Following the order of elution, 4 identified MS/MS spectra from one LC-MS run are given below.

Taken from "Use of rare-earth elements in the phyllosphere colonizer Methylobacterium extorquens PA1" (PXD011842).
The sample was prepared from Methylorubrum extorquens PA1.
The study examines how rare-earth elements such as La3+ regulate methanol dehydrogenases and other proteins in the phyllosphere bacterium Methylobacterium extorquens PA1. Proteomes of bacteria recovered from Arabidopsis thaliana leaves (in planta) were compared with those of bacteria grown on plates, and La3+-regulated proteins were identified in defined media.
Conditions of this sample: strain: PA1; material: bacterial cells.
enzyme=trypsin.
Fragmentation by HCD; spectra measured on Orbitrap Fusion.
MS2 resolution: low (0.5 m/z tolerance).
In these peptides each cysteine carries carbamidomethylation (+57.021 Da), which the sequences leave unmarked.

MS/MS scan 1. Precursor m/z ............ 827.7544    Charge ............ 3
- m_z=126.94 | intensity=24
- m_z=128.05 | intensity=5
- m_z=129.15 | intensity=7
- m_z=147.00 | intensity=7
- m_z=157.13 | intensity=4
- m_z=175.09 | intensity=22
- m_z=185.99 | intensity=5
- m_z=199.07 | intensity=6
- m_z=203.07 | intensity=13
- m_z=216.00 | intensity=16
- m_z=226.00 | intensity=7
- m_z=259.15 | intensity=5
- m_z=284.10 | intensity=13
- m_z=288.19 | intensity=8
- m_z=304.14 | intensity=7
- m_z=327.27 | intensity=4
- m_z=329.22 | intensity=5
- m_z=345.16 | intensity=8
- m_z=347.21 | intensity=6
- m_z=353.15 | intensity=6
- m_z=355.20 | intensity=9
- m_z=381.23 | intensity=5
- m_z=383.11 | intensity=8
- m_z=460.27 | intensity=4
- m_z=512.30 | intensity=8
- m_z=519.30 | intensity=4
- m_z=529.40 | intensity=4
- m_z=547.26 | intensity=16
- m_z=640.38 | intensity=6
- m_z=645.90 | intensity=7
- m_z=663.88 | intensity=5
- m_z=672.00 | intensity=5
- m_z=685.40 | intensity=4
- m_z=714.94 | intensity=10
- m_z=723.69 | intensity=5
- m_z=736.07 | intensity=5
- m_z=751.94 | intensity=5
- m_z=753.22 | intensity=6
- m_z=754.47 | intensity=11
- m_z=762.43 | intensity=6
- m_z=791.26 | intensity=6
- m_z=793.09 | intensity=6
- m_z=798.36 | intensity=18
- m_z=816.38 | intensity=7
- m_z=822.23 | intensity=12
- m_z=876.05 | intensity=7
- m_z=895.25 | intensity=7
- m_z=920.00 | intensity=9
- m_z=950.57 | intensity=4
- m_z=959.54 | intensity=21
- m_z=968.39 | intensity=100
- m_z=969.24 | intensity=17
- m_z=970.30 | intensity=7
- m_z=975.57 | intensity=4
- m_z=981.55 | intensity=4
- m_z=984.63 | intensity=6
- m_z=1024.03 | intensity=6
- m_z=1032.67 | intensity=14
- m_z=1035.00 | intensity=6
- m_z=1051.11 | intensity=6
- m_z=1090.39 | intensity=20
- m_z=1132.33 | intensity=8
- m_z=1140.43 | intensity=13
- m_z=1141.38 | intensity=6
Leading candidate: AMTNEPSIDWLLENQDKIVHK
Estimated probability: 99%
Close rivals: none in contention
Share of listed intensity explained: 40%; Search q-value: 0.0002; Neutral mass: 2480.241 Da
Ions assigned:
- m_z=126.94 | intensity=24 | ann=none
- m_z=128.05 | intensity=5 | ann=none
- m_z=129.15 | intensity=7 | ann=y(1)-H2O
- m_z=147.00 | intensity=7 | ann=y(1)
- m_z=157.13 | intensity=4 | ann=none
- m_z=175.09 | intensity=22 | ann=a(2)
- m_z=185.99 | intensity=5 | ann=none
- m_z=199.07 | intensity=6 | ann=none
- m_z=203.07 | intensity=13 | ann=b(2)
- m_z=216.00 | intensity=16 | ann=none
- m_z=226.00 | intensity=7 | ann=none
- m_z=259.15 | intensity=5 | ann=none
- m_z=284.10 | intensity=13 | ann=y(2)
- m_z=288.19 | intensity=8 | ann=none
- m_z=304.14 | intensity=7 | ann=b(3)
- m_z=327.27 | intensity=4 | ann=none
- m_z=329.22 | intensity=5 | ann=none
- m_z=345.16 | intensity=8 | ann=none
- m_z=347.21 | intensity=6 | ann=none
- m_z=353.15 | intensity=6 | ann=none
- m_z=355.20 | intensity=9 | ann=none
- m_z=381.23 | intensity=5 | ann=none
- m_z=383.11 | intensity=8 | ann=y(3)
- m_z=460.27 | intensity=4 | ann=none
- m_z=512.30 | intensity=8 | ann=none
- m_z=519.30 | intensity=4 | ann=none
- m_z=529.40 | intensity=4 | ann=none
- m_z=547.26 | intensity=16 | ann=b(5)
- m_z=640.38 | intensity=6 | ann=none
- m_z=645.90 | intensity=7 | ann=none
- m_z=663.88 | intensity=5 | ann=none
- m_z=672.00 | intensity=5 | ann=none
- m_z=685.40 | intensity=4 | ann=none
- m_z=714.94 | intensity=10 | ann=none
- m_z=723.69 | intensity=5 | ann=none
- m_z=736.07 | intensity=5 | ann=none
- m_z=751.94 | intensity=5 | ann=none
- m_z=753.22 | intensity=6 | ann=none
- m_z=754.47 | intensity=11 | ann=none
- m_z=762.43 | intensity=6 | ann=none
- m_z=791.26 | intensity=6 | ann=none
- m_z=793.09 | intensity=6 | ann=none
- m_z=798.36 | intensity=18 | ann=none
- m_z=816.38 | intensity=7 | ann=none
- m_z=822.23 | intensity=12 | ann=none
- m_z=876.05 | intensity=7 | ann=y(14)++
- m_z=895.25 | intensity=7 | ann=none
- m_z=920.00 | intensity=9 | ann=none
- m_z=950.57 | intensity=4 | ann=none
- m_z=959.54 | intensity=21 | ann=none
- m_z=968.39 | intensity=100 | ann=y(16)++
- m_z=969.24 | intensity=17 | ann=none
- m_z=970.30 | intensity=7 | ann=none
- m_z=975.57 | intensity=4 | ann=none
- m_z=981.55 | intensity=4 | ann=y(8)
- m_z=984.63 | intensity=6 | ann=none
- m_z=1024.03 | intensity=6 | ann=none
- m_z=1032.67 | intensity=14 | ann=y(17)++
- m_z=1035.00 | intensity=6 | ann=none
- m_z=1051.11 | intensity=6 | ann=none
- m_z=1090.39 | intensity=20 | ann=b(19)-H2O++
- m_z=1132.33 | intensity=8 | ann=none
- m_z=1140.43 | intensity=13 | ann=y(19)++
- m_z=1141.38 | intensity=6 | ann=none

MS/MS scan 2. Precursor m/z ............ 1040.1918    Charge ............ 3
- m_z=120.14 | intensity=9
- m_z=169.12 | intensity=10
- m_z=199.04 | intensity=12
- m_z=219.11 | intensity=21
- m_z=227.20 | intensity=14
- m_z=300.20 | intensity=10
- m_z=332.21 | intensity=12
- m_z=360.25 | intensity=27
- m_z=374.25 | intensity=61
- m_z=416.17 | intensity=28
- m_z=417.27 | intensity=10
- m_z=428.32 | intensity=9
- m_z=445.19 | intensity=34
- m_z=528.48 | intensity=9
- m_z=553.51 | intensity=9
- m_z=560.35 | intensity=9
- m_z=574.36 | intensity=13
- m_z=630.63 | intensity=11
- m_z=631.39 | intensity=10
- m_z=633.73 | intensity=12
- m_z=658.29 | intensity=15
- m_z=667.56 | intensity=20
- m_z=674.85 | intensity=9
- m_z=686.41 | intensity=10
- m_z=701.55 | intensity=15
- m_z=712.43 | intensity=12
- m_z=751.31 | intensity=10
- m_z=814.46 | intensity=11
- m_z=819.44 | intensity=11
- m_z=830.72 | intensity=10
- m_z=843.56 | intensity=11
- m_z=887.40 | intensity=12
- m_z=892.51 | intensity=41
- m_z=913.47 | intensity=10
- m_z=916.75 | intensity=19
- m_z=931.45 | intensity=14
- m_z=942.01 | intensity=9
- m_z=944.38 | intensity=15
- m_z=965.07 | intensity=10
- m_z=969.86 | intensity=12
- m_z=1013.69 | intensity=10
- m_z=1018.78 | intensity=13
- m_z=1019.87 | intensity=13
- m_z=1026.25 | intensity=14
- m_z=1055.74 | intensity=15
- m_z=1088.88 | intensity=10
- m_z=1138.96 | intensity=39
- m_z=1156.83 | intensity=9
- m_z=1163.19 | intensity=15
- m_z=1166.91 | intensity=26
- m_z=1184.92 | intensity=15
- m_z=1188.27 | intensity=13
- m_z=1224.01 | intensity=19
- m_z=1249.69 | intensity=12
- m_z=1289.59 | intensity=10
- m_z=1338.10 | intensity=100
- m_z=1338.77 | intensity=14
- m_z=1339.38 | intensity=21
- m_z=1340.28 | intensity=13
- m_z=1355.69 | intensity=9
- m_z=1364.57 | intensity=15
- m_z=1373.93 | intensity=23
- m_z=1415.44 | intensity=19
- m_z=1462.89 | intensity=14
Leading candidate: LLM[+15.9949]APMAVTGQEAVGSMGSDTPLSALSDKPK
Estimated probability: 90%
Close rivals: none in contention
Share of listed intensity explained: 41%; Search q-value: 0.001; Neutral mass: 3117.554 Da
Ions assigned:
- m_z=120.14 | intensity=9 | ann=none
- m_z=169.12 | intensity=10 | ann=none
- m_z=199.04 | intensity=12 | ann=a(2)
- m_z=219.11 | intensity=21 | ann=none
- m_z=227.20 | intensity=14 | ann=b(2)
- m_z=300.20 | intensity=10 | ann=none
- m_z=332.21 | intensity=12 | ann=none
- m_z=360.25 | intensity=27 | ann=none
- m_z=374.25 | intensity=61 | ann=b(3)
- m_z=416.17 | intensity=28 | ann=none
- m_z=417.27 | intensity=10 | ann=none
- m_z=428.32 | intensity=9 | ann=none
- m_z=445.19 | intensity=34 | ann=b(4)
- m_z=528.48 | intensity=9 | ann=y(10)++
- m_z=553.51 | intensity=9 | ann=none
- m_z=560.35 | intensity=9 | ann=none
- m_z=574.36 | intensity=13 | ann=y(5)
- m_z=630.63 | intensity=11 | ann=none
- m_z=631.39 | intensity=10 | ann=none
- m_z=633.73 | intensity=12 | ann=none
- m_z=658.29 | intensity=15 | ann=none
- m_z=667.56 | intensity=20 | ann=none
- m_z=674.85 | intensity=9 | ann=none
- m_z=686.41 | intensity=10 | ann=none
- m_z=701.55 | intensity=15 | ann=none
- m_z=712.43 | intensity=12 | ann=none
- m_z=751.31 | intensity=10 | ann=none
- m_z=814.46 | intensity=11 | ann=none
- m_z=819.44 | intensity=11 | ann=none
- m_z=830.72 | intensity=10 | ann=none
- m_z=843.56 | intensity=11 | ann=b(8) or b(17)-H2O++
- m_z=887.40 | intensity=12 | ann=none
- m_z=892.51 | intensity=41 | ann=y(27)+++
- m_z=913.47 | intensity=10 | ann=none
- m_z=916.75 | intensity=19 | ann=none
- m_z=931.45 | intensity=14 | ann=y(19)++
- m_z=942.01 | intensity=9 | ann=none
- m_z=944.38 | intensity=15 | ann=b(9)
- m_z=965.07 | intensity=10 | ann=y(29)+++
- m_z=969.86 | intensity=12 | ann=none
- m_z=1013.69 | intensity=10 | ann=none
- m_z=1018.78 | intensity=13 | ann=none
- m_z=1019.87 | intensity=13 | ann=none
- m_z=1026.25 | intensity=14 | ann=none
- m_z=1055.74 | intensity=15 | ann=y(10)
- m_z=1088.88 | intensity=10 | ann=none
- m_z=1138.96 | intensity=39 | ann=y(23)++
- m_z=1156.83 | intensity=9 | ann=y(11)
- m_z=1163.19 | intensity=15 | ann=none
- m_z=1166.91 | intensity=26 | ann=none
- m_z=1184.92 | intensity=15 | ann=none
- m_z=1188.27 | intensity=13 | ann=y(24)++
- m_z=1224.01 | intensity=19 | ann=y(25)++
- m_z=1249.69 | intensity=12 | ann=none
- m_z=1289.59 | intensity=10 | ann=y(26)++
- m_z=1338.10 | intensity=100 | ann=y(27)++
- m_z=1338.77 | intensity=14 | ann=none
- m_z=1339.38 | intensity=21 | ann=none
- m_z=1340.28 | intensity=13 | ann=none
- m_z=1355.69 | intensity=9 | ann=none
- m_z=1364.57 | intensity=15 | ann=none
- m_z=1373.93 | intensity=23 | ann=none
- m_z=1415.44 | intensity=19 | ann=none
- m_z=1462.89 | intensity=14 | ann=none

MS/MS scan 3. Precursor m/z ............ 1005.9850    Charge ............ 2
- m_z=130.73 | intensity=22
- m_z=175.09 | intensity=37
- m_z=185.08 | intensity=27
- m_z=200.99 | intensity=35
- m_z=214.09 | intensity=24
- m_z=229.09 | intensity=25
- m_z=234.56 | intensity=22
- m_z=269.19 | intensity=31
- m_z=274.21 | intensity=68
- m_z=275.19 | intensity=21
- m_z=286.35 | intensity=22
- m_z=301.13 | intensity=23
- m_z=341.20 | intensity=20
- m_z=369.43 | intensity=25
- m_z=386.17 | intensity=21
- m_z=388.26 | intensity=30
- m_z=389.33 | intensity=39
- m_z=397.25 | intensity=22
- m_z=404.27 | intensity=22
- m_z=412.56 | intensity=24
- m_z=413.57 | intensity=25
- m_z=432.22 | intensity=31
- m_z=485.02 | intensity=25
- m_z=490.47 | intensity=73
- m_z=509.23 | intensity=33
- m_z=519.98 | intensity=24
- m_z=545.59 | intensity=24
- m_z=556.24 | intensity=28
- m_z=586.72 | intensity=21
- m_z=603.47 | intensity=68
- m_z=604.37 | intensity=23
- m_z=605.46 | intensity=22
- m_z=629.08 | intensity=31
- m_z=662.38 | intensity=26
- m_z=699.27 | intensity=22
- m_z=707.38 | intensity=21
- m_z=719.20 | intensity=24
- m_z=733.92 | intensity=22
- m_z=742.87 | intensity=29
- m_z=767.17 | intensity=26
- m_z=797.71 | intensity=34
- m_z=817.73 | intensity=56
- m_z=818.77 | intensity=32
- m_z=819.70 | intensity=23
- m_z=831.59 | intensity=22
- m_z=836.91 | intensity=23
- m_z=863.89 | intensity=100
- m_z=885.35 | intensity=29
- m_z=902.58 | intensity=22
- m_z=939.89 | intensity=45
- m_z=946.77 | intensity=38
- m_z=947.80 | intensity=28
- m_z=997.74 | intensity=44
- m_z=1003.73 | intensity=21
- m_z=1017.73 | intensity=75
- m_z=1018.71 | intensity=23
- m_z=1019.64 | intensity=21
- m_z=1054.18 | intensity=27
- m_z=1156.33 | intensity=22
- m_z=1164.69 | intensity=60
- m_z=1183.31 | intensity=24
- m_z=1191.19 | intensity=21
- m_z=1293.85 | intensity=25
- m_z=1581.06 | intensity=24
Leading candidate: TSNEGTEQFAETLLTDVR
Estimated probability: 99%
Close rivals: none in contention
Share of listed intensity explained: 38%; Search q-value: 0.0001; Neutral mass: 2009.955 Da
Ions assigned:
- m_z=130.73 | intensity=22 | ann=none
- m_z=175.09 | intensity=37 | ann=y(1)
- m_z=185.08 | intensity=27 | ann=none
- m_z=200.99 | intensity=35 | ann=none
- m_z=214.09 | intensity=24 | ann=none
- m_z=229.09 | intensity=25 | ann=none
- m_z=234.56 | intensity=22 | ann=none
- m_z=269.19 | intensity=31 | ann=none
- m_z=274.21 | intensity=68 | ann=y(2)
- m_z=275.19 | intensity=21 | ann=none
- m_z=286.35 | intensity=22 | ann=b(3)-NH3
- m_z=301.13 | intensity=23 | ann=none
- m_z=341.20 | intensity=20 | ann=none
- m_z=369.43 | intensity=25 | ann=none
- m_z=386.17 | intensity=21 | ann=none
- m_z=388.26 | intensity=30 | ann=none
- m_z=389.33 | intensity=39 | ann=y(3)
- m_z=397.25 | intensity=22 | ann=none
- m_z=404.27 | intensity=22 | ann=a(4)
- m_z=412.56 | intensity=24 | ann=none
- m_z=413.57 | intensity=25 | ann=none
- m_z=432.22 | intensity=31 | ann=b(4)
- m_z=485.02 | intensity=25 | ann=none
- m_z=490.47 | intensity=73 | ann=y(4)
- m_z=509.23 | intensity=33 | ann=y(9)++
- m_z=519.98 | intensity=24 | ann=none
- m_z=545.59 | intensity=24 | ann=none
- m_z=556.24 | intensity=28 | ann=none
- m_z=586.72 | intensity=21 | ann=none
- m_z=603.47 | intensity=68 | ann=y(5)
- m_z=604.37 | intensity=23 | ann=y(5) 13C
- m_z=605.46 | intensity=22 | ann=none
- m_z=629.08 | intensity=31 | ann=none
- m_z=662.38 | intensity=26 | ann=none
- m_z=699.27 | intensity=22 | ann=none
- m_z=707.38 | intensity=21 | ann=none
- m_z=719.20 | intensity=24 | ann=b(7)
- m_z=733.92 | intensity=22 | ann=none
- m_z=742.87 | intensity=29 | ann=none
- m_z=767.17 | intensity=26 | ann=none
- m_z=797.71 | intensity=34 | ann=none
- m_z=817.73 | intensity=56 | ann=y(7)
- m_z=818.77 | intensity=32 | ann=y(7) 13C
- m_z=819.70 | intensity=23 | ann=none
- m_z=831.59 | intensity=22 | ann=none
- m_z=836.91 | intensity=23 | ann=none
- m_z=863.89 | intensity=100 | ann=none
- m_z=885.35 | intensity=29 | ann=none
- m_z=902.58 | intensity=22 | ann=none
- m_z=939.89 | intensity=45 | ann=none
- m_z=946.77 | intensity=38 | ann=y(8)
- m_z=947.80 | intensity=28 | ann=y(8) 13C
- m_z=997.74 | intensity=44 | ann=none
- m_z=1003.73 | intensity=21 | ann=none
- m_z=1017.73 | intensity=75 | ann=y(9)
- m_z=1018.71 | intensity=23 | ann=y(9) 13C
- m_z=1019.64 | intensity=21 | ann=none
- m_z=1054.18 | intensity=27 | ann=none
- m_z=1156.33 | intensity=22 | ann=none
- m_z=1164.69 | intensity=60 | ann=y(10)
- m_z=1183.31 | intensity=24 | ann=none
- m_z=1191.19 | intensity=21 | ann=none
- m_z=1293.85 | intensity=25 | ann=none
- m_z=1581.06 | intensity=24 | ann=none

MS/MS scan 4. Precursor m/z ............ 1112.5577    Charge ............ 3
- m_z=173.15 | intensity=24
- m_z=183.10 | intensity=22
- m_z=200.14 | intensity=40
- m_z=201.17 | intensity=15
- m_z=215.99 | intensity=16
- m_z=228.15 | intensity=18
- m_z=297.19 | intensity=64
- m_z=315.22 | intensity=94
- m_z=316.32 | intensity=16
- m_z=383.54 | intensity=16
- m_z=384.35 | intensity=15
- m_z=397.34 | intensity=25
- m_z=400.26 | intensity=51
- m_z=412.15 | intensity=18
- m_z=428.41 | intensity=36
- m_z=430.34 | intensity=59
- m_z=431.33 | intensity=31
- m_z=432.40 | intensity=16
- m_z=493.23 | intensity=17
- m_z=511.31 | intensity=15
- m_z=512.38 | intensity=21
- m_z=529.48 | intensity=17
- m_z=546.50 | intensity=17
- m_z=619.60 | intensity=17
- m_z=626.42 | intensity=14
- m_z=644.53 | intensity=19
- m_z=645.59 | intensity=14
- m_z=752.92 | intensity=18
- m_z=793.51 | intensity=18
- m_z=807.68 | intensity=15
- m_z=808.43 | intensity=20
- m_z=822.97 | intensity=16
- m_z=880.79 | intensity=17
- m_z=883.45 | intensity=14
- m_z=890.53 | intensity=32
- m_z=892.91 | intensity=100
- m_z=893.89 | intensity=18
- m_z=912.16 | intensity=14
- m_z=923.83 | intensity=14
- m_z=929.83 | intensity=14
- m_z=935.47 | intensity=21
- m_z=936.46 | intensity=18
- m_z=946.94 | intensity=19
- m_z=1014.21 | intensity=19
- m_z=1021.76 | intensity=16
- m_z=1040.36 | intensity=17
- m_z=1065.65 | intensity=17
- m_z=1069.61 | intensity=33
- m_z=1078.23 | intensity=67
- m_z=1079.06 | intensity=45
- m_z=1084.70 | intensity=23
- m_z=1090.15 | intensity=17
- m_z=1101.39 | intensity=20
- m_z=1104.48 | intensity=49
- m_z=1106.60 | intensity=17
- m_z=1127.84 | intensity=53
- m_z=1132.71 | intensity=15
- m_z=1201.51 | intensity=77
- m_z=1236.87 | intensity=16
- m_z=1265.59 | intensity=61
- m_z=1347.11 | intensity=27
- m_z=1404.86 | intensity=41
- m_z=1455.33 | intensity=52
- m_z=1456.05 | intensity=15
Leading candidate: VTNITDYGAFVELEPGIEGLIHVSEMSWTK
Estimated probability: 90%
Close rivals: none in contention
Share of listed intensity explained: 45%; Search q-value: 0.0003; Neutral mass: 3334.651 Da
Ions assigned:
- m_z=173.15 | intensity=24 | ann=a(2)
- m_z=183.10 | intensity=22 | ann=b(2)-H2O
- m_z=200.14 | intensity=40 | ann=none
- m_z=201.17 | intensity=15 | ann=none
- m_z=215.99 | intensity=16 | ann=none
- m_z=228.15 | intensity=18 | ann=none
- m_z=297.19 | intensity=64 | ann=b(3)-H2O
- m_z=315.22 | intensity=94 | ann=b(3)
- m_z=316.32 | intensity=16 | ann=none
- m_z=383.54 | intensity=16 | ann=none
- m_z=384.35 | intensity=15 | ann=none
- m_z=397.34 | intensity=25 | ann=none
- m_z=400.26 | intensity=51 | ann=none
- m_z=412.15 | intensity=18 | ann=none
- m_z=428.41 | intensity=36 | ann=b(4)
- m_z=430.34 | intensity=59 | ann=none
- m_z=431.33 | intensity=31 | ann=none
- m_z=432.40 | intensity=16 | ann=none
- m_z=493.23 | intensity=17 | ann=none
- m_z=511.31 | intensity=15 | ann=b(5)-H2O
- m_z=512.38 | intensity=21 | ann=b(5)-NH3
- m_z=529.48 | intensity=17 | ann=b(5)
- m_z=546.50 | intensity=17 | ann=none
- m_z=619.60 | intensity=17 | ann=none
- m_z=626.42 | intensity=14 | ann=b(6)-H2O
- m_z=644.53 | intensity=19 | ann=b(6)
- m_z=645.59 | intensity=14 | ann=none
- m_z=752.92 | intensity=18 | ann=none
- m_z=793.51 | intensity=18 | ann=none
- m_z=807.68 | intensity=15 | ann=none
- m_z=808.43 | intensity=20 | ann=none
- m_z=822.97 | intensity=16 | ann=none
- m_z=880.79 | intensity=17 | ann=none
- m_z=883.45 | intensity=14 | ann=none
- m_z=890.53 | intensity=32 | ann=none
- m_z=892.91 | intensity=100 | ann=y(16)++
- m_z=893.89 | intensity=18 | ann=none
- m_z=912.16 | intensity=14 | ann=none
- m_z=923.83 | intensity=14 | ann=none
- m_z=929.83 | intensity=14 | ann=none
- m_z=935.47 | intensity=21 | ann=b(9)
- m_z=936.46 | intensity=18 | ann=none
- m_z=946.94 | intensity=19 | ann=none
- m_z=1014.21 | intensity=19 | ann=none
- m_z=1021.76 | intensity=16 | ann=none
- m_z=1040.36 | intensity=17 | ann=none
- m_z=1065.65 | intensity=17 | ann=none
- m_z=1069.61 | intensity=33 | ann=none
- m_z=1078.23 | intensity=67 | ann=y(19)++
- m_z=1079.06 | intensity=45 | ann=none
- m_z=1084.70 | intensity=23 | ann=none
- m_z=1090.15 | intensity=17 | ann=none
- m_z=1101.39 | intensity=20 | ann=none
- m_z=1104.48 | intensity=49 | ann=y(9)
- m_z=1106.60 | intensity=17 | ann=parent-H2O+++
- m_z=1127.84 | intensity=53 | ann=y(20)++
- m_z=1132.71 | intensity=15 | ann=none
- m_z=1201.51 | intensity=77 | ann=y(21)++
- m_z=1236.87 | intensity=16 | ann=y(22)++
- m_z=1265.59 | intensity=61 | ann=y(23)++
- m_z=1347.11 | intensity=27 | ann=y(24)++
- m_z=1404.86 | intensity=41 | ann=none
- m_z=1455.33 | intensity=52 | ann=none
- m_z=1456.05 | intensity=15 | ann=none